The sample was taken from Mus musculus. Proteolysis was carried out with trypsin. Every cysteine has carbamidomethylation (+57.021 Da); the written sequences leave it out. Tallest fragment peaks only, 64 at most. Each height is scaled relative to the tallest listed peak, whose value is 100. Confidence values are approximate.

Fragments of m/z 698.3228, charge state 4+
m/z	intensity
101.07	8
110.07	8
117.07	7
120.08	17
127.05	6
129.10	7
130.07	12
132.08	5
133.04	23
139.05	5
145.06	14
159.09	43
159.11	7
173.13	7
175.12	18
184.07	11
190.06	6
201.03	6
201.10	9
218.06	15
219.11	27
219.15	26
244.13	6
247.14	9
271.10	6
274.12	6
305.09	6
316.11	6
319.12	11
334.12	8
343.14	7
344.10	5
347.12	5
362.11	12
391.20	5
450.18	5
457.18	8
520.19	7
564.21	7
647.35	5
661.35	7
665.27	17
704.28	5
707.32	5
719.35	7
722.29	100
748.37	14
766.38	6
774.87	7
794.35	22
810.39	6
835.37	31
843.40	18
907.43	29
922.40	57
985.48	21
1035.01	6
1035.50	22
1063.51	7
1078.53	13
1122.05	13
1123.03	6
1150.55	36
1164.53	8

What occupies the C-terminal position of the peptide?
Residue: arginine (R).

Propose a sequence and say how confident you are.
GSGCWSSVGNIHAGKQELSIGTNCDR
Match confidence: almost certain

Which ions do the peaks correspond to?
* 101.07 = imm. Q
* 110.07 = imm. H
* 117.07 = a2
* 127.05 = b2-H2O
* 133.04 = imm. C(cam)
* 145.06 = b2
* 159.09 = imm. W
* 175.12 = y1
* 184.07 = b3-H2O
* 190.06 = int(GC-CO)
* 218.06 = int(GC)
* 244.13 = int(SVG)
* 274.12 = int(WS)
* 305.09 = int(SGC)
* 319.12 = int(CW-CO)
* 334.12 = a4
* 344.10 = b4-H2O
* 347.12 = int(CW)
* 362.11 = b4
* 450.18 = y3
* 564.21 = y4
* 665.27 = y5
* 704.28 = y6-H2O
* 719.35 = y20 3+
* 722.29 = y6
* 748.37 = y21 3+
* 774.87 = y14 2+
* 810.39 = y22 3+
* 835.37 = y7
* 843.40 = y15 2+
* 922.40 = y8
* 985.48 = y18 2+
* 1035.01 = b20 2+
* 1035.50 = y9
* 1063.51 = b21 2+
* 1078.53 = y20 2+
* 1122.05 = y21 2+
* 1164.53 = y10
Probably mixed in: FVSGVLSDQMSAR (2+, m/z 698.85): b2 247.14, b4 391.20, y6 707.32, y7 794.35, y8 907.43, y11 1150.55